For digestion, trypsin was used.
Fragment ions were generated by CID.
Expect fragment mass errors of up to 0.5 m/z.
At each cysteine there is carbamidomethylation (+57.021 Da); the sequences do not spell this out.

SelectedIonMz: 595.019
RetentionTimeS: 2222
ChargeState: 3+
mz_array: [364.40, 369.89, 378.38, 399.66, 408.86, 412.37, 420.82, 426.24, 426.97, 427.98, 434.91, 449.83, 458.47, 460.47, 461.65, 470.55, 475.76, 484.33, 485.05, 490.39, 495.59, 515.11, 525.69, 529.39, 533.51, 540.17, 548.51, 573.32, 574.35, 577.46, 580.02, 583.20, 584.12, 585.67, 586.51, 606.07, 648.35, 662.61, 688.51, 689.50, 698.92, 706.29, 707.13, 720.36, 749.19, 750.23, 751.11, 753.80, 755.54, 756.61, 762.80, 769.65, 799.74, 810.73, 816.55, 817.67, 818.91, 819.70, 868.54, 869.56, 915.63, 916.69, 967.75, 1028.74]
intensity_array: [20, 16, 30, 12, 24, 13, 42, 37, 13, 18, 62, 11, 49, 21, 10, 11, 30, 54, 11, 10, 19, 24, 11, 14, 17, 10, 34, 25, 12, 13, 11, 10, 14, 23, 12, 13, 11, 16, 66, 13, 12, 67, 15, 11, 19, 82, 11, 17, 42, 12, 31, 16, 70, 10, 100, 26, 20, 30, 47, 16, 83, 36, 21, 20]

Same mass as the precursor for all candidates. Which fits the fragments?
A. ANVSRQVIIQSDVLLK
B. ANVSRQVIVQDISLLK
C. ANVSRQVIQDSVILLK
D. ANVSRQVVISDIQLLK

Best fit: B

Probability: 99%
Peak labels: b7++ (378.38); y7++ (408.86); b8++ (434.91); y8++ (458.47); y4 (460.47); b9++ (484.33); y9++ (515.11); b10++ (548.51); y5 (573.32); y5 isotope (574.35); b11++ (606.07); b12++ (662.61); y6 (688.51); y6 isotope (689.50); b13++ or y12++ (706.29); y13++ (750.23); b7 (755.54); b7 isotope (756.61); b14++ (762.80); y14++ (799.74); y7 (816.55); y7 isotope (817.67); b8 (868.54); b8 isotope (869.56); y8 (915.63); y8 isotope (916.69); y9 (1028.74)